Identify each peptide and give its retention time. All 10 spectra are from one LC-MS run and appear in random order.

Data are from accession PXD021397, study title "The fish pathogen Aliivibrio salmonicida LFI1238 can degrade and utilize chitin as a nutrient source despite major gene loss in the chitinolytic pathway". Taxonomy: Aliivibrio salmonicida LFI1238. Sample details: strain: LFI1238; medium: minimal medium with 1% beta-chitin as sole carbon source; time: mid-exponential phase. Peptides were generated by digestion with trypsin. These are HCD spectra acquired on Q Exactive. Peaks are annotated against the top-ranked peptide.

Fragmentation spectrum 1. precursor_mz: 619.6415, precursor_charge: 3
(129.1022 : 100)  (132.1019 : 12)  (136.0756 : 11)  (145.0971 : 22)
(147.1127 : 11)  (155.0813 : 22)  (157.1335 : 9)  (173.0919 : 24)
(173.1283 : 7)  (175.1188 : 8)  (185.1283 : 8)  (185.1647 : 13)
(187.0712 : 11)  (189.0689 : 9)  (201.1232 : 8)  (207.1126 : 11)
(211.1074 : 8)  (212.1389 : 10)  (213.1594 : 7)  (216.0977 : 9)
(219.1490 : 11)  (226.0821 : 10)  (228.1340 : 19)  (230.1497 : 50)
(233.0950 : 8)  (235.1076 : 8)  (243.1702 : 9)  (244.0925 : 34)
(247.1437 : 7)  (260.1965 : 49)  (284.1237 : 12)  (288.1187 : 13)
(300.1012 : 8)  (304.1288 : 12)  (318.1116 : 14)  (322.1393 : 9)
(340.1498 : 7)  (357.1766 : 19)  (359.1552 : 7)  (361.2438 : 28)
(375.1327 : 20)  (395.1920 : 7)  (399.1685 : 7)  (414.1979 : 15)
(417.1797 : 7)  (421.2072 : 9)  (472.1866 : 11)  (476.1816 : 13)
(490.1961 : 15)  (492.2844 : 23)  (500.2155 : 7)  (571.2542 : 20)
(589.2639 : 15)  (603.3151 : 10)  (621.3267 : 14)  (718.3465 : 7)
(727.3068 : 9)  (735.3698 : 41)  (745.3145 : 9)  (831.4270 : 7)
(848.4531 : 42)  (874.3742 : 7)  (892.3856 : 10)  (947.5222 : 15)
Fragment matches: [(132.1019, "y1+"), (145.0971, "a2+"), (155.0813, "b2-H2O+"), (173.0919, "b2+"), (185.1647, "internal VL-CO"), (187.0712, "internal EG"), (189.0689, "internal GM"), (207.1126, "internal SF-CO"), (212.1389, "internal TK-H2O"), (213.1594, "internal VL"), (216.0977, "internal NE-CO"), (219.1490, "internal FV-CO"), (226.0821, "internal NE-H2O"), (228.1340, "internal LN"), (230.1497, "internal TK"), (233.0950, "internal MT"), (235.1076, "internal SF"), (243.1702, "y2-NH3+"), (244.0925, "internal NE"), (247.1437, "internal FV"), (260.1965, "y2+"), (284.1237, "b3-H2O+"), (288.1187, "internal TEG"), (300.1012, "internal EGM-H2O"), (304.1288, "internal SSF-H2O"), (318.1116, "internal EGM"), (322.1393, "internal SSF"), (357.1766, "internal LNE"), (359.1552, "b4+"), (361.2438, "y3+"), (375.1327, "internal NEM"), (417.1797, "internal EGMV"), (421.2072, "internal VSSF"), (472.1866, "b5-H2O+"), (476.1816, "internal NEMT"), (490.1961, "b5+"), (492.2844, "y4+"), (571.2542, "b6-H2O+"), (589.2639, "b6+"), (603.3151, "y5-H2O+"), (621.3267, "y5+"), (718.3465, "y6-NH3+"), (735.3698, "y6+"), (745.3145, "b8-H2O+"), (831.4270, "y7-NH3+"), (848.4531, "y7+"), (892.3856, "b9-H2O+"), (947.5222, "y8+")]
Candidates, best first:
  ATEGMVSSFVLNEMTKL (prob. 99%)
tR = 57.6 min

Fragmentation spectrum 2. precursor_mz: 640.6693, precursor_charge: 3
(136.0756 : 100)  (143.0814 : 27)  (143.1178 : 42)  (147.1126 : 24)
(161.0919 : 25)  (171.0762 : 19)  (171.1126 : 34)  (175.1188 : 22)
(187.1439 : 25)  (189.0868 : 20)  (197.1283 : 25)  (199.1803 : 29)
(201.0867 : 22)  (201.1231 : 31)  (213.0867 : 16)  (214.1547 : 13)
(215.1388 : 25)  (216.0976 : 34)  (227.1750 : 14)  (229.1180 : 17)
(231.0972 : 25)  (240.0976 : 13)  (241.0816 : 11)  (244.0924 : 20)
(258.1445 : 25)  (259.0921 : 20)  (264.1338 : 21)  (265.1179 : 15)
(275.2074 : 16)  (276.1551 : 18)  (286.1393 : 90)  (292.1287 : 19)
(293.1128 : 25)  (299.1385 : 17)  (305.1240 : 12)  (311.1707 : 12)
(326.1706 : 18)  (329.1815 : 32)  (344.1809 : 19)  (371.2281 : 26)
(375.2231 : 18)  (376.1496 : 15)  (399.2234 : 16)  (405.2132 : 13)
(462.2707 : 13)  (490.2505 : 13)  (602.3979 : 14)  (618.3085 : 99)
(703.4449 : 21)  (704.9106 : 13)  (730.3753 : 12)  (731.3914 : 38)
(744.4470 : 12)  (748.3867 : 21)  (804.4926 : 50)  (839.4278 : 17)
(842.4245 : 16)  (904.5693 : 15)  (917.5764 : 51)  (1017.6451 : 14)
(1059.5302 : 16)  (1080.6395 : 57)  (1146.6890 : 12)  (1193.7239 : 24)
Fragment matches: [(136.0756, "imm. Y"), (147.1126, "y1+"), (187.1439, "a2+"), (197.1283, "b2-H2O+"), (215.1388, "b2+"), (244.0924, "internal GAD"), (258.1445, "y2-H2O+"), (276.1551, "y2+"), (292.1287, "internal AGY"), (326.1706, "b3-H2O+"), (344.1809, "b3+"), (375.2231, "y3+"), (405.2132, "internal LAGY"), (490.2505, "y4+"), (618.3085, "y6+"), (730.3753, "b7-H2O+"), (731.3914, "y7+"), (748.3867, "b7+"), (842.4245, "y8-NH3+"), (1059.5302, "y10+")]
Candidates, best first:
  ITELAGYIAEQIGADVEK (prob. 99%)
Another precursor seems to contribute: LGDILSQLYLTTSVLKR, charge 3, m/z 640.71; its peaks: b2+ 171.1126, y1+ 175.1188, b3+ 286.1393, b4+ 399.2234, y5+ 602.3979, y6+ 703.4449, y7+ 804.4926, y8+ 917.5764, y9+ 1080.6395, y10+ 1193.7239
tR = 54.5 min

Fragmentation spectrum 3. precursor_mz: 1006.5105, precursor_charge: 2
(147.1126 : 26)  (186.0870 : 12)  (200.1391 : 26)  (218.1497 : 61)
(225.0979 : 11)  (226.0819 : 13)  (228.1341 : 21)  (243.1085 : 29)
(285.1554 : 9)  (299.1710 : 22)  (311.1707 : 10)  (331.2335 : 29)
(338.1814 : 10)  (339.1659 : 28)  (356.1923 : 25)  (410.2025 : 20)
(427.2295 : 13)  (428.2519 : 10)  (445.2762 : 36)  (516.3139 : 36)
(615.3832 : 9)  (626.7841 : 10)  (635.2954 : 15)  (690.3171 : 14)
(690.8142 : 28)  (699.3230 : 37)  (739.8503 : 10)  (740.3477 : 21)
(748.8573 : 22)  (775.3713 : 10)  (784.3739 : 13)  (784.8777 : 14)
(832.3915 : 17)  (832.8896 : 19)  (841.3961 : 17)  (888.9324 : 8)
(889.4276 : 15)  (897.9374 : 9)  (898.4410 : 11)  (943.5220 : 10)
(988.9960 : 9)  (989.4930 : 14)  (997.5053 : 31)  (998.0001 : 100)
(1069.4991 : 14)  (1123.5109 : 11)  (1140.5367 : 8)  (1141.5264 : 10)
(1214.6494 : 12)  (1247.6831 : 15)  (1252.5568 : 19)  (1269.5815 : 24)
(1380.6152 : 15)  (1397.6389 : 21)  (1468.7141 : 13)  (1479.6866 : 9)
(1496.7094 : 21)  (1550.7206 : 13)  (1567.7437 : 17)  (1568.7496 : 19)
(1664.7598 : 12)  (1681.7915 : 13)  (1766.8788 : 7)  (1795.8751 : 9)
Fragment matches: [(147.1126, "y1+"), (186.0870, "internal AN"), (200.1391, "y2-H2O+"), (218.1497, "y2+"), (225.0979, "b2-H2O+"), (226.0819, "b2-NH3+"), (228.1341, "internal NL"), (243.1085, "b2+"), (285.1554, "internal VAN"), (299.1710, "internal NLA"), (331.2335, "y3+"), (338.1814, "b3-H2O+"), (339.1659, "b3-NH3+"), (356.1923, "b3+"), (410.2025, "b4-NH3+"), (427.2295, "b4+"), (428.2519, "y4-NH3+"), (445.2762, "y4+"), (516.3139, "y5+"), (615.3832, "y6+"), (626.7841, "b11-NH3++"), (635.2954, "b11++"), (690.3171, "b12-H2O++"), (690.8142, "b12-NH3++"), (699.3230, "b12++"), (739.8503, "b13-H2O++"), (740.3477, "b13-NH3++"), (748.8573, "b13++"), (775.3713, "b14-H2O++"), (784.3739, "b14++"), (784.8777, "b14++ M+1"), (832.3915, "b15-H2O++"), (832.8896, "b15-NH3++"), (841.3961, "b15++"), (888.9324, "b16-H2O++"), (889.4276, "b16-NH3++"), (897.9374, "b16++"), (898.4410, "b16++ M+1"), (943.5220, "y9+"), (997.5053, "precursor-H2O++"), (998.0001, "precursor-NH3++"), (1069.4991, "b9+"), (1123.5109, "b10-NH3+"), (1140.5367, "b10+"), (1214.6494, "y11+"), (1252.5568, "b11-NH3+"), (1269.5815, "b11+"), (1380.6152, "b12-NH3+"), (1397.6389, "b12+"), (1468.7141, "a13+"), (1479.6866, "b13-NH3+"), (1496.7094, "b13+"), (1550.7206, "b14-NH3+"), (1567.7437, "b14+"), (1568.7496, "b14+ M+1"), (1664.7598, "b15-NH3+"), (1681.7915, "b15+")]
Candidates, best first:
  QNLAQQDRDAEQVANIAK (prob. 99%)
tR = 20.8 min

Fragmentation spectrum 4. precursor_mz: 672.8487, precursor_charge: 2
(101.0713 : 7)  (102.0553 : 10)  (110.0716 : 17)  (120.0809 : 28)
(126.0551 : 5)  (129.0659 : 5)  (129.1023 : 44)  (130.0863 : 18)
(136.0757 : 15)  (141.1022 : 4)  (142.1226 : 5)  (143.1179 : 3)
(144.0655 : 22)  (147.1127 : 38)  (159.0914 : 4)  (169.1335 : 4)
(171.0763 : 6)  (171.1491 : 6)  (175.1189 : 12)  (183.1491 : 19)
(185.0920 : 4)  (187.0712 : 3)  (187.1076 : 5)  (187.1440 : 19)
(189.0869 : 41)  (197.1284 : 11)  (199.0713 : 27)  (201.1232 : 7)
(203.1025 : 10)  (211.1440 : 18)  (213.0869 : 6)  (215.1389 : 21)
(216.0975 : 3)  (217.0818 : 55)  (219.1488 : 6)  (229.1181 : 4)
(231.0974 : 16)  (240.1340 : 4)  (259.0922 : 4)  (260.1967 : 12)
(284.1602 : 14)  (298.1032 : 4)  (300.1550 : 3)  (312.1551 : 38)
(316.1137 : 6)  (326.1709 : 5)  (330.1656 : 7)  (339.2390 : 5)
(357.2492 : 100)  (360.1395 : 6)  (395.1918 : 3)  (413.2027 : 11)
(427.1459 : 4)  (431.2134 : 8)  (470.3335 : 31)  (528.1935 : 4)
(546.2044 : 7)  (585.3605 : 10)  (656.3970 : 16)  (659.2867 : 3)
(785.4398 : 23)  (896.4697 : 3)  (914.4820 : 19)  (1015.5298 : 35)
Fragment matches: [(102.0553, "imm. E"), (129.1023, "y1-H2O+"), (130.0863, "y1-NH3+"), (147.1127, "y1+"), (183.1491, "internal LP-CO"), (187.0712, "internal AD"), (187.1440, "internal TI-CO"), (189.0869, "a2+"), (197.1284, "internal TI-H2O"), (199.0713, "b2-H2O+"), (201.1232, "internal DL-CO"), (203.1025, "internal TE-CO"), (211.1440, "internal LP"), (213.0869, "internal TE-H2O"), (215.1389, "internal TI"), (217.0818, "b2+"), (229.1181, "internal DL"), (231.0974, "internal TE"), (259.0922, "internal EE"), (260.1967, "y2+"), (298.1032, "internal EAD-H2O"), (300.1550, "internal ADL"), (312.1551, "b3-H2O+"), (316.1137, "internal EAD"), (326.1709, "internal DLP"), (330.1656, "b3+"), (339.2390, "y3-H2O+"), (357.2492, "y3+"), (360.1395, "internal TEE"), (413.2027, "b4-H2O+"), (431.2134, "b4+"), (470.3335, "y4+"), (585.3605, "y5+"), (656.3970, "y6+"), (785.4398, "y7+"), (896.4697, "y8-H2O+"), (914.4820, "y8+"), (1015.5298, "y9+")]
Candidates, best first:
  DTITEEADLPLK (prob. 99%)
tR = 36.0 min

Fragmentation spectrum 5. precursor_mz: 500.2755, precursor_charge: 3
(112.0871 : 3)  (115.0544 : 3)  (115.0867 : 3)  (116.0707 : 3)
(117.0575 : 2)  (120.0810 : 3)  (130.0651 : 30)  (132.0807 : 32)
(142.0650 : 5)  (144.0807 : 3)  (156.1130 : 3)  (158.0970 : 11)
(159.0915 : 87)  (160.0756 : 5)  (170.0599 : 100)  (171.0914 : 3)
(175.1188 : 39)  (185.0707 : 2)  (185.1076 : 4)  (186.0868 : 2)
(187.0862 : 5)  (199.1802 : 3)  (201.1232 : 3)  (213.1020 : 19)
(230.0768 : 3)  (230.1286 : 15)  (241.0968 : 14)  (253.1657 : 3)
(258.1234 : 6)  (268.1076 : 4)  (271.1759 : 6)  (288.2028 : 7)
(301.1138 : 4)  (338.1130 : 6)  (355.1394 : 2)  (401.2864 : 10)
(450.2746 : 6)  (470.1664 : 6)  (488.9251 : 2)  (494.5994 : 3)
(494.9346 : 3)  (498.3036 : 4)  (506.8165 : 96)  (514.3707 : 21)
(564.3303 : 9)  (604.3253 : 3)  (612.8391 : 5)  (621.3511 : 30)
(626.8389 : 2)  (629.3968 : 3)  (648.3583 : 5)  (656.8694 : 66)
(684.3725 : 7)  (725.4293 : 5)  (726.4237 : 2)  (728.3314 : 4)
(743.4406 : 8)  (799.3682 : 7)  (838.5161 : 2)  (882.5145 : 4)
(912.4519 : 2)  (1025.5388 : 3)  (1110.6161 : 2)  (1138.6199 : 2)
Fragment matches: [(112.0871, "imm. R-NH3"), (159.0915, "imm. W"), (175.1188, "y1+"), (186.0868, "internal AN"), (230.0768, "internal ND"), (230.1286, "a2+"), (258.1234, "b2+"), (271.1759, "y2-NH3+"), (288.2028, "y2+"), (301.1138, "internal AND"), (355.1394, "b3-NH3+"), (401.2864, "y3+"), (450.2746, "y7++"), (470.1664, "b4-NH3+"), (494.5994, "precursor-NH3+++"), (494.9346, "precursor-NH3+++ M+1"), (498.3036, "y8-NH3++"), (506.8165, "y8++"), (514.3707, "y4+"), (564.3303, "y9++"), (612.8391, "y10-NH3++"), (621.3511, "y10++"), (629.3968, "y5+"), (648.3583, "y11-NH3++"), (656.8694, "y11++"), (725.4293, "y6-H2O+"), (743.4406, "y6+"), (882.5145, "y7-NH3+"), (1110.6161, "y9-NH3+")]
Candidates, best first:
  WANDIRNDLLIR (prob. 99%)
tR = 34.5 min

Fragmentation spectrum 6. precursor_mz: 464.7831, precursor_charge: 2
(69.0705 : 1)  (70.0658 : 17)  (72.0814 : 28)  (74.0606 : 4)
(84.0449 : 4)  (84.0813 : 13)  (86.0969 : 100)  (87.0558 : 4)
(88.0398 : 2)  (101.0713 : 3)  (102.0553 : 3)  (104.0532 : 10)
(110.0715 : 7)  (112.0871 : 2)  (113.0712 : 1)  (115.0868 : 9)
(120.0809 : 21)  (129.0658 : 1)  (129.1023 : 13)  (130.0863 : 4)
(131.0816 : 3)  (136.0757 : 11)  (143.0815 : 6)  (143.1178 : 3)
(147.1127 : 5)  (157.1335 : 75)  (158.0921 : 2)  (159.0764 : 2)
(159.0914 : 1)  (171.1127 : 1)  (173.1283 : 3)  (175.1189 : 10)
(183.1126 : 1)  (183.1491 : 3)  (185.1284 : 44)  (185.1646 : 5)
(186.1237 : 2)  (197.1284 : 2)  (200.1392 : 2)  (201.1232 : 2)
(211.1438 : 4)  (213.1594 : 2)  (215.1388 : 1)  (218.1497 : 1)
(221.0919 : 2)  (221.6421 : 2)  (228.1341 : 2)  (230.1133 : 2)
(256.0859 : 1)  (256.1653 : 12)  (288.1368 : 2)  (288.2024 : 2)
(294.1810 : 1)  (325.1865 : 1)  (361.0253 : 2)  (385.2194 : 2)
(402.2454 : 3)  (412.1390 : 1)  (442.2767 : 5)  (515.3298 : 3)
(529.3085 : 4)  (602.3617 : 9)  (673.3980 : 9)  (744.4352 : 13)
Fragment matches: [(86.0969, "imm. L/I"), (87.0558, "imm. N"), (112.0871, "imm. R-NH3"), (115.0868, "internal AA-CO"), (131.0816, "internal AS-CO"), (143.0815, "internal AA"), (157.1335, "a2+"), (158.0921, "y1-NH3+"), (159.0764, "internal AS"), (173.1283, "internal SI-CO"), (175.1189, "y1+"), (183.1126, "internal SI-H2O"), (185.1284, "b2+"), (200.1392, "internal IN-CO"), (201.1232, "internal SI"), (228.1341, "internal IN"), (230.1133, "internal AAS"), (256.1653, "b3+"), (288.2024, "y2+"), (385.2194, "y3-NH3+"), (402.2454, "y3+"), (515.3298, "y4+"), (602.3617, "y5+"), (673.3980, "y6+"), (744.4352, "y7+")]
Candidates, best first:
  ALAASINLR (prob. 99%)
tR = 24.7 min

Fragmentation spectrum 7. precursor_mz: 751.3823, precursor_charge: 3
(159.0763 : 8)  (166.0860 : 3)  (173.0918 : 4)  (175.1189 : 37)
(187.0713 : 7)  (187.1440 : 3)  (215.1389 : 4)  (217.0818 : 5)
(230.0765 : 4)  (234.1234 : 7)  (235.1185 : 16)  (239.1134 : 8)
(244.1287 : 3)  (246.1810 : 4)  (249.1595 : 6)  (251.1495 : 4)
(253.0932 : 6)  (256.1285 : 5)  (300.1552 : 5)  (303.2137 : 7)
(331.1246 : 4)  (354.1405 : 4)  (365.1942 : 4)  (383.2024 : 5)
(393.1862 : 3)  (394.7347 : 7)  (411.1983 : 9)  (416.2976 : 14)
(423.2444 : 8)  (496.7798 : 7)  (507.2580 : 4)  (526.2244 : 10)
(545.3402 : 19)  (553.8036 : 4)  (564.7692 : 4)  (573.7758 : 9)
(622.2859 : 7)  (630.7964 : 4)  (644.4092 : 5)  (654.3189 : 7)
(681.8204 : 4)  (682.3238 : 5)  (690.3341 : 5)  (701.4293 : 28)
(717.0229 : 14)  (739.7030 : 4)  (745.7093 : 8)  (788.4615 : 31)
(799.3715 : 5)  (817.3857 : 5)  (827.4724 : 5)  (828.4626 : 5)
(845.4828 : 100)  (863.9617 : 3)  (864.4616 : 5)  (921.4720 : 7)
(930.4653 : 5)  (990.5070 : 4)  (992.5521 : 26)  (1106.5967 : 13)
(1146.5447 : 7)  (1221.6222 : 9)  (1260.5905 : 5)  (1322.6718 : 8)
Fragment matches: [(173.0918, "b2+"), (175.1189, "y1+"), (187.1440, "internal LT-CO"), (215.1389, "internal LT"), (217.0818, "internal TD"), (230.0765, "internal DN"), (239.1134, "internal TH"), (244.1287, "internal DK"), (253.0932, "internal HD"), (256.1285, "b3-H2O+"), (303.2137, "y2+"), (331.1246, "internal TDN"), (354.1405, "internal THD"), (383.2024, "a4+"), (393.1862, "b4-H2O+"), (394.7347, "y7++"), (411.1983, "b4+"), (416.2976, "y3+"), (423.2444, "y8++"), (496.7798, "y9++"), (507.2580, "b9-H2O++"), (526.2244, "b5+"), (545.3402, "y4+"), (553.8036, "y10++"), (564.7692, "b10-H2O++"), (573.7758, "b10++"), (622.2859, "b11-NH3++"), (630.7964, "b11++"), (644.4092, "y5+"), (654.3189, "b6+"), (701.4293, "y6+"), (745.7093, "precursor-NH3+++"), (788.4615, "y7+"), (799.3715, "b7-H2O+"), (817.3857, "b7+"), (827.4724, "y8-H2O+"), (828.4626, "y8-NH3+"), (845.4828, "y8+"), (863.9617, "y15++"), (864.4616, "y15++ M+1"), (921.4720, "y16++"), (930.4653, "b8+"), (992.5521, "y9+"), (1106.5967, "y10+"), (1146.5447, "b10+"), (1221.6222, "y11+"), (1260.5905, "b11+"), (1322.6718, "y12+")]
Candidates, best first:
  ATTHDKYLTDNFGSGVELKR (prob. 99%)
tR = 21.5 min

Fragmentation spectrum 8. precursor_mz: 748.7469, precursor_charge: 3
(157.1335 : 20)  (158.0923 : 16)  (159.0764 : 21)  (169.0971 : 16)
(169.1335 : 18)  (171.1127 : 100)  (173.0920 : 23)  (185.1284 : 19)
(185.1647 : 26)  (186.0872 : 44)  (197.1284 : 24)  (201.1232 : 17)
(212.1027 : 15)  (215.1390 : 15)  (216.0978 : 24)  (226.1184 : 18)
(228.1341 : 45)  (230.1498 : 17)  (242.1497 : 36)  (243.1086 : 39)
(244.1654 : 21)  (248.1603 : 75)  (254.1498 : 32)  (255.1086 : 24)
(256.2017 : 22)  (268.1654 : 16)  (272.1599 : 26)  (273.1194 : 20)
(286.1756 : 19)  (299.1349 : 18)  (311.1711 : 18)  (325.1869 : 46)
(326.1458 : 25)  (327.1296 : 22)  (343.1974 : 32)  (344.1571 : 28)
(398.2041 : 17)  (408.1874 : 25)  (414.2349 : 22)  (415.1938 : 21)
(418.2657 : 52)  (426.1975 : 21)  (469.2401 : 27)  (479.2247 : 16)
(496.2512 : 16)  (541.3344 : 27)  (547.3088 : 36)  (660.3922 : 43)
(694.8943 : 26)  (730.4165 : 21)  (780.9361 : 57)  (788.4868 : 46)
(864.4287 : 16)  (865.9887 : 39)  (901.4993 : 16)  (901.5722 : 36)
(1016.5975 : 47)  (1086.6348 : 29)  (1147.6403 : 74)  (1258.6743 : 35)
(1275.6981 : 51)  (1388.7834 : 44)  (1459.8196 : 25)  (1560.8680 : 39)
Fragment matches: [(157.1335, "internal AL-CO"), (158.0923, "internal NA-CO"), (159.0764, "internal GT"), (171.1127, "b2+"), (173.0920, "internal TA"), (185.1284, "internal AL"), (186.0872, "internal NA"), (197.1284, "internal IT-H2O"), (201.1232, "y4-NH3++"), (215.1390, "internal IT"), (216.0978, "internal TN"), (228.1341, "b3+"), (230.1498, "y2-H2O+"), (242.1497, "internal LQ"), (243.1086, "internal NAG"), (248.1603, "y2+"), (254.1498, "internal GIT-H2O"), (255.1086, "internal GTN-H2O"), (268.1654, "internal ITA-H2O"), (272.1599, "internal GIT"), (273.1194, "internal GTN"), (286.1756, "internal ITA"), (311.1711, "b4-H2O+"), (343.1974, "internal AGIT"), (344.1571, "internal AGTN"), (414.2349, "internal TALQ"), (418.2657, "y4+"), (426.1975, "b5-NH3+"), (496.2512, "b6-H2O+"), (547.3088, "y5+"), (660.3922, "y6+"), (694.8943, "y12++"), (730.4165, "y13++"), (780.9361, "y14++"), (788.4868, "y7+"), (865.9887, "y16++"), (901.4993, "y17++"), (901.5722, "y8+"), (1016.5975, "y9+"), (1147.6403, "y10+"), (1258.6743, "y11-NH3+"), (1275.6981, "y11+"), (1388.7834, "y12+"), (1459.8196, "y13+"), (1560.8680, "y14+")]
Candidates, best first:
  VAGTNAGITALQMDIKIEGITK (prob. 99%)
tR = 43.0 min

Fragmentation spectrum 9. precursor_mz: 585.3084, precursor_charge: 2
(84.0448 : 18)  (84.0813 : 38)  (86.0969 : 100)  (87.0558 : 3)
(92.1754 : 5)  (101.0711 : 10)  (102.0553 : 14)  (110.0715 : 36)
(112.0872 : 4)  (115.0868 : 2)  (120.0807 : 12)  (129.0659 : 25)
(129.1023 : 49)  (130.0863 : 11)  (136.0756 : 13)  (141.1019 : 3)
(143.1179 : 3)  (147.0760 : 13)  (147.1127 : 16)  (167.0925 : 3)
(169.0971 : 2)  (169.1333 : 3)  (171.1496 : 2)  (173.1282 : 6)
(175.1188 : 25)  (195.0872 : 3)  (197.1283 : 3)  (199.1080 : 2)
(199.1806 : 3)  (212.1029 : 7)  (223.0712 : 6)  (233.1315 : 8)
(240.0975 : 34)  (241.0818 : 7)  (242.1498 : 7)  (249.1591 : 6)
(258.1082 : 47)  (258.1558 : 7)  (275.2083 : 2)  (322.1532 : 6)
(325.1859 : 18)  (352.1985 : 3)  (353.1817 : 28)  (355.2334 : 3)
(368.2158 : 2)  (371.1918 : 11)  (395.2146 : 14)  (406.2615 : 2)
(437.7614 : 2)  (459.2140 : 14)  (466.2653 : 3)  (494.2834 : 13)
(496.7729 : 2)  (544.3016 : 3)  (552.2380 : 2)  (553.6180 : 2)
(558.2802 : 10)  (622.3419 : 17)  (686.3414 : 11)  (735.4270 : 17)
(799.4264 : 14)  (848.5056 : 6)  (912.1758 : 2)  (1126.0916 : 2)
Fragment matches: [(84.0448, "imm. E-H2O"), (86.0969, "imm. L/I"), (101.0711, "imm. Q"), (102.0553, "a1+"), (110.0715, "imm. H"), (112.0872, "imm. R-NH3"), (175.1188, "y1+"), (240.0975, "b2-H2O+"), (241.0818, "b2-NH3+"), (242.1498, "internal QI"), (258.1082, "b2+"), (258.1558, "y2-CH4SO+"), (322.1532, "y2+"), (353.1817, "b3-H2O+"), (355.2334, "internal QIL"), (371.1918, "b3+"), (395.2146, "y3-CH4SO+"), (459.2140, "y3+"), (466.2653, "b4-H2O+"), (494.2834, "y4-CH4SO+"), (558.2802, "y4+"), (622.3419, "y5-CH4SO+"), (686.3414, "y5+"), (735.4270, "y6-CH4SO+"), (799.4264, "y6+"), (848.5056, "y7-CH4SO+")]
Candidates, best first:
  EQILQVHM[Oxidation]R (prob. 99%)
tR = 15.6 min

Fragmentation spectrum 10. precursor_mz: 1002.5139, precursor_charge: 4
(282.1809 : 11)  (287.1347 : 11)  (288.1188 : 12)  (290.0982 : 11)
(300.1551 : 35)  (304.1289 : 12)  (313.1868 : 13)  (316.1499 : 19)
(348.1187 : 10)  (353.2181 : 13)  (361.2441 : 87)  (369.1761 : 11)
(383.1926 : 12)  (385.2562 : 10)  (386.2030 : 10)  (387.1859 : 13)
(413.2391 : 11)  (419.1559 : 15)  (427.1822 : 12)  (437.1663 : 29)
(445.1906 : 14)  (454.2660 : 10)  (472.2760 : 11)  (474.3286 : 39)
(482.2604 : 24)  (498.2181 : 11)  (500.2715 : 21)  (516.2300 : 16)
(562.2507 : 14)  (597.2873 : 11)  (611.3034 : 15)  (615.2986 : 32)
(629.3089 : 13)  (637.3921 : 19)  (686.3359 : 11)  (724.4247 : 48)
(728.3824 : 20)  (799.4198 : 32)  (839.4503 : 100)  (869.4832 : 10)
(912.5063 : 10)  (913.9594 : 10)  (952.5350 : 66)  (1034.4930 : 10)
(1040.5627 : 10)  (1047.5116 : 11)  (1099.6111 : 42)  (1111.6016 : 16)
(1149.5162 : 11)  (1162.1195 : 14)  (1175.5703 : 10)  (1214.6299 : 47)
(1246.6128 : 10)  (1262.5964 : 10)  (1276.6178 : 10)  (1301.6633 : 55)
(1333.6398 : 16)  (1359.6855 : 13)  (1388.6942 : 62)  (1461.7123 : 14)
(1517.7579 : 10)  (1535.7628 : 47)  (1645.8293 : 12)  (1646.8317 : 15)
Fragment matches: [(287.1347, "internal TAGG"), (288.1188, "internal AES"), (290.0982, "internal SSD"), (300.1551, "b3+"), (313.1868, "internal ALQ"), (316.1499, "internal SLD"), (361.2441, "y3+"), (369.1761, "b4-H2O+"), (387.1859, "b4+"), (413.2391, "internal LDIA"), (437.1663, "internal FSSD"), (445.1906, "internal ESLD"), (472.2760, "a5+"), (474.3286, "y4+"), (482.2604, "b5-H2O+"), (500.2715, "b5+"), (597.2873, "b6-H2O+"), (615.2986, "b6+"), (637.3921, "y5+"), (686.3359, "y12-NH3++"), (724.4247, "y6+"), (728.3824, "b7+"), (799.4198, "b8+"), (839.4503, "y7+"), (912.5063, "b9+"), (913.9594, "b17++"), (952.5350, "y8+"), (1040.5627, "b10+"), (1099.6111, "y9+"), (1111.6016, "b11+"), (1214.6299, "y10+"), (1301.6633, "y11+"), (1388.6942, "y12+"), (1517.7579, "y13-H2O+"), (1535.7628, "y13+")]
Candidates, best first:
  VAESLDIALQALDSDREFLTAGGVFSSDFIDSYITLK (prob. 99%)
tR = 77.2 min